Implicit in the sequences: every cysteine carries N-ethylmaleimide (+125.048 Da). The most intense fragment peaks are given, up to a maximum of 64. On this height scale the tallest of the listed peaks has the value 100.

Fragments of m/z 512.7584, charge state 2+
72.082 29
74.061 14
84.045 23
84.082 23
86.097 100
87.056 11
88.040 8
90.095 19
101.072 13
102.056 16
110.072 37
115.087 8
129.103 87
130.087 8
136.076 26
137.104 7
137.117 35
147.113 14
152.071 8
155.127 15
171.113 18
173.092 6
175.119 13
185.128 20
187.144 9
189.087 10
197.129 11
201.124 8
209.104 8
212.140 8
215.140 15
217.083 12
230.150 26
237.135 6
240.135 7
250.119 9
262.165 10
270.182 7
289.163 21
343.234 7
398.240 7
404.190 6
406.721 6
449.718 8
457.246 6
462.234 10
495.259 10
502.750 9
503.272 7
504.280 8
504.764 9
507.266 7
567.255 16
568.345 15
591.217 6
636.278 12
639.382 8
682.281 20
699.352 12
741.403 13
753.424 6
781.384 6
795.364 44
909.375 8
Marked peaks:
74.06: a1
84.08: Imm-K-NH3
86.10: Imm-L/I
88.04: Imm-D
136.08: Imm-Y
175.12: y1
212.14: b2-H2O
230.15: b2
289.16: y3
343.23: b3
404.19: y4
462.23: y8++
567.26: y5
682.28: y6
795.36: y7
Best match: TKLDYN[Deamidated]GGR [near certain, 99%]
PTMs: deamidation on N6; Chemical formula: C43H69N13O16; Monoisotopic mass: 1023.4985 Da; Intensity explained: 35%; Bond coverage: 7 of 8; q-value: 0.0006; Observed mass: 1023.502 Da; Residues the ladder does not order: none

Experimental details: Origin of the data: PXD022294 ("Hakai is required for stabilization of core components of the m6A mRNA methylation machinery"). Sample species: Drosophila melanogaster. Experimental condition: strain: S2R+; material: cells; silac mix: Hakai knockdown (heavy) vs lacZ control knockdown (light), forward. Peptides were produced with trypsin as the protease. Spectra were recorded on Q Exactive Plus using HCD fragmentation.